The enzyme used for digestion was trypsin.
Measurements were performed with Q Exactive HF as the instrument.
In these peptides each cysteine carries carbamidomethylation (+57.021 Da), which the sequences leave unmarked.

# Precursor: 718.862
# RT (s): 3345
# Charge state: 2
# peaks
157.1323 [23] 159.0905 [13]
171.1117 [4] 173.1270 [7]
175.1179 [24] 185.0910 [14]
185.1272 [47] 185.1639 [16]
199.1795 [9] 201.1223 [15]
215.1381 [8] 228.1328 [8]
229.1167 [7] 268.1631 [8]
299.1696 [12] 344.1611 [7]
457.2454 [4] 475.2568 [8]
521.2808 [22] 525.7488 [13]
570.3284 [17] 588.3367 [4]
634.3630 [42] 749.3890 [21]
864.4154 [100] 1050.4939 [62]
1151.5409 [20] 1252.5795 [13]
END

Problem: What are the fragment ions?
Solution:
ion	m/z
a2	157.13
imm W	159.09
y1	175.12
b2	185.13
internal DI-CO	201.12
internal DI	229.12
b3-H2O	268.16
y4	521.28
y8²⁺	525.75
y5	634.36
y6	749.39
y7	864.42
y8	1050.49
y9	1151.54
y10	1252.58

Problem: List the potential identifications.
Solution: IATTWDDIAQFR
Est. probability: 99%
Close rivals: nothing close

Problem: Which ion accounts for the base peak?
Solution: Ion y7 is the peak at m/z 864.4154: the last 7 residues (DDIAQFR), charge 1+.

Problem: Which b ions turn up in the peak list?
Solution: b2.

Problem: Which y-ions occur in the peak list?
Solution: y1, y4, y5, y6, y7, y8, y9 and y10.